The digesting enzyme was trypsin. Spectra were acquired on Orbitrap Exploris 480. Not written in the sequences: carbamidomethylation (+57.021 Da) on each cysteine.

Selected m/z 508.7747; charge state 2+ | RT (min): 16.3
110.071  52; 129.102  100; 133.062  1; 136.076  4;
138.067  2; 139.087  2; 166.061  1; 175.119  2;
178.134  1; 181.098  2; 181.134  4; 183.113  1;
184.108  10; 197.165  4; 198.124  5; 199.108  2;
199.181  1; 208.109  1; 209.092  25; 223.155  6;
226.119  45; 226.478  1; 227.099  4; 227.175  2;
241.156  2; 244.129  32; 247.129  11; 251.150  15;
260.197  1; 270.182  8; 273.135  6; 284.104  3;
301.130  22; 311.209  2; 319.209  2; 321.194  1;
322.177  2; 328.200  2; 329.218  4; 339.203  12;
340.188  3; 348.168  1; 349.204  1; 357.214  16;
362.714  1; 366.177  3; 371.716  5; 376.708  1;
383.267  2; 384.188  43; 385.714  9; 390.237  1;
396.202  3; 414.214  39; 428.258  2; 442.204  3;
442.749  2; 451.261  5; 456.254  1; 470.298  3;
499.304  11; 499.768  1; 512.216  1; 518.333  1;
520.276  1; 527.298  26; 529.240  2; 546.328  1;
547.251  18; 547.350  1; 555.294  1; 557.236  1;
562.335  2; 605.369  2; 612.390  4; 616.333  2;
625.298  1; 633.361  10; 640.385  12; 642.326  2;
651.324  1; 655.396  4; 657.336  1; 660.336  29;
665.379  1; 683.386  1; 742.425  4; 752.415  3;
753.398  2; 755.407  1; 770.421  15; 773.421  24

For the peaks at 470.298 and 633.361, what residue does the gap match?
Subtraction gives 163.063, which matches the residue mass of tyrosine (Y) (163.063).

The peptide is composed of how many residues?
Residue count: 8.

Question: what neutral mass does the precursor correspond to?
With 1.00728 as the proton mass, (m/z − 1.00728) × 2 = 1015.535 Da.

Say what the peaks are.
110.071 imm. H, 136.076 imm. Y, 199.181 internal IL-CO, 223.155 internal HL-CO, 226.119 b2-H2O+, 227.175 internal IL, 244.129 b2+, 247.129 y2+, 251.150 internal HL, 273.135 internal YH-CO, 301.130 internal YH, 329.218 a3+, 339.203 b3-H2O+, 340.188 b3-NH3+, 357.214 b3+, 366.177 y3-H2O+, 376.708 b6-H2O++, 384.188 y3+, 385.714 b6++, 390.237 internal ILY, 414.214 internal LYH, 442.749 y7-NH3++, 451.261 y7++, 470.298 b4+, 499.768 parent-H2O++, 518.333 internal KILY, 527.298 internal ILYH, 529.240 y4-H2O+, 547.251 y4+, 605.369 a5+, 616.333 b5-NH3+, 633.361 b5+, 642.326 y5-H2O+, 660.336 y5+, 742.425 a6+, 752.415 b6-H2O+, 753.398 b6-NH3+, 755.407 y6-H2O+, 770.421 b6+, 773.421 y6+

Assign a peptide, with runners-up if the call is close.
{"DKILYHLD": 0.99}

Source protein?
Protein DIA2 (DIA2, Q08496), residues 239 to 246.